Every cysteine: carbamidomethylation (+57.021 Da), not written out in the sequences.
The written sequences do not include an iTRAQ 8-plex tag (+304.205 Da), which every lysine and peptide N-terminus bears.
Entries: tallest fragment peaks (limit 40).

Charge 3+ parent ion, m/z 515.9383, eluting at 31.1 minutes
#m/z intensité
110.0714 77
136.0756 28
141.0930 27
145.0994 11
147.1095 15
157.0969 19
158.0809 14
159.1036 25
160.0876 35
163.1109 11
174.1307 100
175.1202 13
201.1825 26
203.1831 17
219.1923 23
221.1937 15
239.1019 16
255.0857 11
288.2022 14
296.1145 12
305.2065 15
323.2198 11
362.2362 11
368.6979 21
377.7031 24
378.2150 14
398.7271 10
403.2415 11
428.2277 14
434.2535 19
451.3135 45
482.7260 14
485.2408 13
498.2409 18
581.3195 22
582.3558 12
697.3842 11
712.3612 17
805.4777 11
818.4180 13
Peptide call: EFMHDMK
Certainty: 0.99
Other contenders: n/a
Precursor mass error: -0.7 ppm
Matched intensity: 26%
Bonds covered: 6 of 6
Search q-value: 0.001
Precursor neutral mass: 1544.793 Da
Stretches of unproven order: none
Labelled peaks:
110.0714 → imm(H)
434.2535 → b1+
451.3135 → y1+
482.7260 → b5++
581.3195 → b2+
582.3558 → y2+
697.3842 → y3+
712.3612 → b3+

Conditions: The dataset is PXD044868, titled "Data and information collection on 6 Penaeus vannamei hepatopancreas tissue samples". Species: Penaeus vannamei. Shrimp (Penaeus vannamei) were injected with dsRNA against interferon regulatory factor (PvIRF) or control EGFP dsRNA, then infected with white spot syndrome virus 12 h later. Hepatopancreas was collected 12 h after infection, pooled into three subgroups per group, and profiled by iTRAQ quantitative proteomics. Recorded for this sample: material: hepatopancreas; treatment: white spot syndrome virus infection; time: 12 h post infection. The digest was prepared with trypsin. The instrument was Q Exactive HF.